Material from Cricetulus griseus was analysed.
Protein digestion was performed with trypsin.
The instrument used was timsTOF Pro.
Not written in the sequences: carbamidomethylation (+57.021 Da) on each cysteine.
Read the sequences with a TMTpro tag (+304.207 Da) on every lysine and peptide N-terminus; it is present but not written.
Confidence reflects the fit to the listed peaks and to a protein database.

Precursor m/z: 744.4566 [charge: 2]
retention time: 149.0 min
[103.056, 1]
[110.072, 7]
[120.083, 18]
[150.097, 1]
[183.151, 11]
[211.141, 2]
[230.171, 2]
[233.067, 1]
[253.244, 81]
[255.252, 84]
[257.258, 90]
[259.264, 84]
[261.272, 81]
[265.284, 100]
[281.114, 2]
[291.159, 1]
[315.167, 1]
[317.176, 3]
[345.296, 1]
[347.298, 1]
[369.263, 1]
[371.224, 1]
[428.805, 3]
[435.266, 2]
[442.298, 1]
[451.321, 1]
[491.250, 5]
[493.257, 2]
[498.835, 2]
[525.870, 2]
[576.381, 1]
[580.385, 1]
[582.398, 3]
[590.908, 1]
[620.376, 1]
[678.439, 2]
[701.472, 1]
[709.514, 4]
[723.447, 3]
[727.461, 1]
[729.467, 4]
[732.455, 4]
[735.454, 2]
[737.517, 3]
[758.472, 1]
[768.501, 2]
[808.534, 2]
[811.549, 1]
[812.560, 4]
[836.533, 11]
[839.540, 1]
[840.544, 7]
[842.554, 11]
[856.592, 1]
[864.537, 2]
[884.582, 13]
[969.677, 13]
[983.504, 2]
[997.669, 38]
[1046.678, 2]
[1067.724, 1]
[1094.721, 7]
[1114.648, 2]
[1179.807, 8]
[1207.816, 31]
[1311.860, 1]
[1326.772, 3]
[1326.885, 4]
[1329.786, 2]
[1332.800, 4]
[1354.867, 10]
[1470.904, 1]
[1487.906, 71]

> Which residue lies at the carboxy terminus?
Aspartate, written D.

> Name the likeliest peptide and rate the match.
KFLPLFD, probability 0.98

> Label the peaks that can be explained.
ion	m/z
p+	1487.91
b3+	997.67
b5+	1207.82
immonium F	120.08
b2+	884.58
a3+	969.68
b6+	1354.87
a5+	1179.81
b4+	1094.72
y4+	491.25
a6+	1326.89
a1+	709.51
b1+	737.52
y2+	281.11
p-H2O++	735.45
a2+	856.59

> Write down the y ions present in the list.
y2 and y4.

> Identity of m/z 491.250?
The peak at m/z 491.250 is the ion y4+, which here means the last 4 residues (PLFD), charge 1+.

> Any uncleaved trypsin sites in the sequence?
1 found, after K1.

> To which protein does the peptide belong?
10 kDa heat shock protein, mitochondrial (LOC100773141, A0A9J7JDU9), residues 8 to 14; the same sequence is also encoded elsewhere (other genes: 6).